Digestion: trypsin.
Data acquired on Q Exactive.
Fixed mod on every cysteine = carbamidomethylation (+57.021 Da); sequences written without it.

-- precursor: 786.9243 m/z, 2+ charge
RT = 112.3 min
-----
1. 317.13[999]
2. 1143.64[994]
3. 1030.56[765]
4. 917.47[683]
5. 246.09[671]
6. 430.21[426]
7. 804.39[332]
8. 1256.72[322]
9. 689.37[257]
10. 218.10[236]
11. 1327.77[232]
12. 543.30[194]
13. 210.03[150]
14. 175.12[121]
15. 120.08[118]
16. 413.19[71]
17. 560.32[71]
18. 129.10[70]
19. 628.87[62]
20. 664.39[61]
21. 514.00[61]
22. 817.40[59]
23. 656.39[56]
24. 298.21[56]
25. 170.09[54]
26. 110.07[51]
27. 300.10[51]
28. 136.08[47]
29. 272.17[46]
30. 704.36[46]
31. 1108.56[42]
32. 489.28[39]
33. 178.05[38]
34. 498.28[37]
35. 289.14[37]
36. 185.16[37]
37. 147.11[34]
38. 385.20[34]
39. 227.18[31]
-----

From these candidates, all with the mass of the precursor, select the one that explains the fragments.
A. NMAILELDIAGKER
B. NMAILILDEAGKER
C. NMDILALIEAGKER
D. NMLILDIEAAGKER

(B)
The counts of b and y ions that match are 13 for A, 17 for B, 7 for C and 6 for D.

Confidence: 99%
What each peak is: 175.12: y1, 489.28: y4, 560.32: y5, 689.37: y6, 804.39: y7, 917.47: y8, 1030.56: y9, 1143.64: y10, 1256.72: y11, 628.87: y11^2+, 1327.77: y12, 664.39: y12^2+, 246.09: b2, 317.13: b3, 430.21: b4, 543.30: b5, 656.39: b6, 300.10: b3-NH3, 413.19: b4-NH3, 218.10: a2, 289.14: a3, 227.18: internal IL, 298.21: internal AIL